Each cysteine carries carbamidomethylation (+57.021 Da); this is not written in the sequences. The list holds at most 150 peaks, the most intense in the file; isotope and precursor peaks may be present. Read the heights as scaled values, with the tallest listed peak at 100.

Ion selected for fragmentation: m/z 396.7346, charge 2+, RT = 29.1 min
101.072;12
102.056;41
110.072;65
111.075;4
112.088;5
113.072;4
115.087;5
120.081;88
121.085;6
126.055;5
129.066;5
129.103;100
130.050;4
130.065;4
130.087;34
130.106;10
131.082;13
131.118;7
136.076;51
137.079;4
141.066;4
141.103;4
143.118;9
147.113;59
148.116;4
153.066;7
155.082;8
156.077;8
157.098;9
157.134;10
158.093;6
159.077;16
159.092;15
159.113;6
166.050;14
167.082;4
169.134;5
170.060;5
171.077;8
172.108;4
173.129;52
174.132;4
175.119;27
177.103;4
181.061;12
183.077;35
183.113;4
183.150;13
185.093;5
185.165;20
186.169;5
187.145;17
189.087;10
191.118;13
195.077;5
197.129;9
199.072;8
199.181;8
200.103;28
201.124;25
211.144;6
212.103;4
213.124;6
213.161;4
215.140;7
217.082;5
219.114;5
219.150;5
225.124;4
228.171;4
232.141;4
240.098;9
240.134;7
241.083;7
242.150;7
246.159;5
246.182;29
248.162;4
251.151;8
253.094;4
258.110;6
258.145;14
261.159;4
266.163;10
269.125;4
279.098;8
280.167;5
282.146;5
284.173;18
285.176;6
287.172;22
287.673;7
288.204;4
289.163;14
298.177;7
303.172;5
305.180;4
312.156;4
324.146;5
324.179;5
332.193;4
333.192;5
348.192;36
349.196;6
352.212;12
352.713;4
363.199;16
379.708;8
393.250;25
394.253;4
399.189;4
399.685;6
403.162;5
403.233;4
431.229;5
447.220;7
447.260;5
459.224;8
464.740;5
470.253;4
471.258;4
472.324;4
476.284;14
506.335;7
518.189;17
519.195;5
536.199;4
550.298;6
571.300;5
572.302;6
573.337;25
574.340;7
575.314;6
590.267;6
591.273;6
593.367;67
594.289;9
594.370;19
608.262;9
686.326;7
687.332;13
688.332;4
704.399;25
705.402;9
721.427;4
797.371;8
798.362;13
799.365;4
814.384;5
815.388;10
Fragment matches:
- y1, 147.113
- y2, 246.182
- y3, 393.250
- y4, 506.335
- y5, 593.367
- y6, 721.427
- b2, 200.103
- y1-H2O, 129.103
- y1-NH3, 130.087
- y2-H2O, 228.171
- y6-NH3, 704.399
- y6-H2O²⁺, 352.212
- b2-NH3, 183.077
- b3-H2O, 269.125
- a2, 172.108
- int. SLF, 348.192
- int. SLFV, 447.260
- imm Q, 101.072
- imm F, 120.081
- imm F+i, 121.085
- y1+i, 148.116
- int. SLF+i, 349.196
- y6-H2O²⁺+i, 352.713
- y3+i, 394.253
- y5+i, 594.370
- y6-NH3+i, 705.402
Rank 1: AQSLFVK, probability 0.99
Modified residues: none
Elemental formula: C37H61N9O10
Calculated mass: 791.4541 Da
Mass error: +0.6 ppm
Cleavages seen: 6 of 6
Precursor neutral mass: 791.455 Da
Further peaks fit a co-eluting peptide: TGVIQDTWHK (3+), giving b2 159.077, b3 258.145, y2 284.173, y3 470.253, y4 571.300, y5 686.326, y6 814.384

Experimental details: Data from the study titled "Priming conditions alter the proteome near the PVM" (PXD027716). Source species: Mus musculus. Conditions of this sample: strain: T. gondii ME49 expressing GFP and luciferase; material: bone marrow-derived dendritic cells; treatment: Toxoplasma gondii infection; time: 2 h post-infection. Digest: trypsin. Data were collected with HCD fragmentation on Q Exactive HF.